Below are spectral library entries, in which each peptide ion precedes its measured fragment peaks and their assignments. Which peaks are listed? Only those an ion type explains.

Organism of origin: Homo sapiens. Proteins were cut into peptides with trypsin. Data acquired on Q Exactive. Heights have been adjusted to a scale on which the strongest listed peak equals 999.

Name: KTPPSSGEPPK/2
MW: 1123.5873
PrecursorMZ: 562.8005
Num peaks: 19
129.102 519 y1-H2O
130.087 50 y1-NH3
147.113 80 y1
212.139 64 b2-H2O
213.125 38 b2-NH3
226.155 44 y2-H2O
230.150 74 b2
244.165 60 y2
323.208 125 y3-H2O
341.219 314 y3
399.704 92 y8²⁺
448.230 999 y9²⁺
553.795 62 prec-H2O²⁺
555.241 198 internal-PPSSGE
701.347 36 y7
784.389 33 b8
798.397 159 y8
895.451 392 y9
996.503 61 y10
Reliability: 99%